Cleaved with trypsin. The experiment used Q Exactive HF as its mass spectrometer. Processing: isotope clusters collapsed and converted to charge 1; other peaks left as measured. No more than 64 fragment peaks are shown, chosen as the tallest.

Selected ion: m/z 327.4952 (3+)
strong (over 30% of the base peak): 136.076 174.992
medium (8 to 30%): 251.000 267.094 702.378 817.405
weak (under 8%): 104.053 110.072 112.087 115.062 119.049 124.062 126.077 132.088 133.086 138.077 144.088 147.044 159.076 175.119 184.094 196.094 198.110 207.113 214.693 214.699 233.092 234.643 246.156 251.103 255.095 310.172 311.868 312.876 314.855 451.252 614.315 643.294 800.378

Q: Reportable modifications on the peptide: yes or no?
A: None to report.

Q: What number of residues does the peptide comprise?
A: Residues: 7.

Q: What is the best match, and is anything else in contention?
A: YDAYHRR (firm, 98%)

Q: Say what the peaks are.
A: imm H at 110.07, imm R-NH3 at 112.09, imm Y at 136.08, y1 at 175.12, y3 2+ at 234.64, a2 at 251.10, y3-NH3 at 451.25, y4-NH3 at 614.32, y5 at 702.38, y6-NH3 at 800.38, y6 at 817.41

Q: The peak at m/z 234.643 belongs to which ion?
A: m/z 234.643 corresponds to y3 2+, i.e. the last 3 residues (HRR), charge 2+.

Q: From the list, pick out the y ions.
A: y1, y3, y5 and y6.

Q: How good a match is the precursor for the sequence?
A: The mass error is +1.4 ppm, as the calculated m/z is 327.4947.

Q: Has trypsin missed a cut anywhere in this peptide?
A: Cleavage was missed after R6, for a total of 1.